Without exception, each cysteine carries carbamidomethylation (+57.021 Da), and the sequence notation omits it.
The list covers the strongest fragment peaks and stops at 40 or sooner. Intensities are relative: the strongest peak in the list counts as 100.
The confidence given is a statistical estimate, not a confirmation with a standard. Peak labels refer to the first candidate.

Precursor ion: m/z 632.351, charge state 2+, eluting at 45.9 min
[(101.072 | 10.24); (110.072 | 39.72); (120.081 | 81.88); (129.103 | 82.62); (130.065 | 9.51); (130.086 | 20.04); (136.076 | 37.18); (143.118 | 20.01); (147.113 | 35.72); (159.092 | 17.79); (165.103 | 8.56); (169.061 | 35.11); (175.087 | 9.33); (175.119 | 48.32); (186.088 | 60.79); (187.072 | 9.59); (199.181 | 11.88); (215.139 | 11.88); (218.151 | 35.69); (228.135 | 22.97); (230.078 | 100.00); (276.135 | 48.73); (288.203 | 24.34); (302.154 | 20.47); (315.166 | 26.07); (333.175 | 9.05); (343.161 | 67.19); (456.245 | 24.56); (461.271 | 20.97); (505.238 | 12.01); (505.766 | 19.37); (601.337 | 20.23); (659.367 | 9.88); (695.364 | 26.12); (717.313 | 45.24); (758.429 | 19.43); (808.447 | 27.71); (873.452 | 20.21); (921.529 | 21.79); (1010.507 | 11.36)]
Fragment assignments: 147.113 y1, 218.151 y2, 333.175 y3, 461.271 y4, 695.364 y6, 808.447 y7, 921.529 y8, 230.078 b2, 343.161 b3, 456.245 b4, 129.103 y1-H2O, 130.086 y1-NH3, 315.166 a3, 187.072 int(DA), 120.081 immonium F
Putative peptide: (carb)-DALLLSFKDAK
Posterior probability: 99%
PTMs: carbamylation on the N-terminus
Formula: C57H94N14O18
Calculated monoisotopic mass: 1262.6871 Da
Species: Homo sapiens
Measured neutral mass: 1262.687 Da
Residues the ladder does not order: D1-A2, S6-F7

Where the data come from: Taxon: Homo sapiens. Sample details: material: lung tissue; clinical group: lung squamous cell carcinoma tumor; method: label-free LC-MS/MS, Q Exactive, basic reversed-phase fractionation; fraction: bRPLC fraction 09. The enzyme used for digestion was trypsin. Ion dissociation was performed by HCD.